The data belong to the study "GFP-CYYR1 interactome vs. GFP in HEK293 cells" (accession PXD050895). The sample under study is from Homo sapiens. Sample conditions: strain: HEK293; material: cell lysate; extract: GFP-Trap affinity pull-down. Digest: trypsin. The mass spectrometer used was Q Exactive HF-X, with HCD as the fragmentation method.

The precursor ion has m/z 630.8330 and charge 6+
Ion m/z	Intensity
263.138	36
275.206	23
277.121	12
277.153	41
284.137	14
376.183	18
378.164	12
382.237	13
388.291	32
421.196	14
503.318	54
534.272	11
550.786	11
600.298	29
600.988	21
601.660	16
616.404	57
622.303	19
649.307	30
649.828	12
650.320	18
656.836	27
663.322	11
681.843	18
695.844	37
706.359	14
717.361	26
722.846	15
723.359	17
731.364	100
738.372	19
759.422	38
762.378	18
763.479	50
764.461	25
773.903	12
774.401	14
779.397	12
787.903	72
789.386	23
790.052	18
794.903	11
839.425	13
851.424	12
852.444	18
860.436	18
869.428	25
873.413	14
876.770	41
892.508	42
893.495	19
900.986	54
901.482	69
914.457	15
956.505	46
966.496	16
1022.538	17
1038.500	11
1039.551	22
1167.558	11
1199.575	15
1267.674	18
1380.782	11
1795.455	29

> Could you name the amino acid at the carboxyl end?
Lysine, i.e. K.

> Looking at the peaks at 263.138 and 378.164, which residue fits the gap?
Gap 115.026: aspartate (D), residue mass 115.027.

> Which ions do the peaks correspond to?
[(275.206, "y2"), (388.291, "y3"), (503.318, "y4"), (616.404, "y5"), (763.479, "y6"), (382.237, "y6^2"), (892.508, "y7"), (1267.674, "y10"), (1380.782, "y11"), (759.422, "y12^2"), (900.986, "y14^2"), (600.988, "y14^3"), (263.138, "b2"), (378.164, "b3"), (622.303, "b12^2"), (695.844, "b13^2"), (731.364, "b14^2"), (787.903, "b15^2"), (869.428, "b16^2"), (876.770, "b23^3"), (914.457, "b24^3"), (1022.538, "y8-NH3"), (956.505, "y15-H2O^2"), (722.846, "b14-NH3^2"), (779.397, "b15-NH3^2"), (860.436, "b16-H2O^2"), (277.153, "internal IY"), (284.137, "internal PW"), (376.183, "internal DIF"), (421.196, "internal PWH"), (649.307, "internal PWHLD"), (901.482, "y14^2 M+1")]

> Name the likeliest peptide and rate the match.
YVDQGGNKRPGAFAIYLEPWHLDIFEFLDLKK [0.99]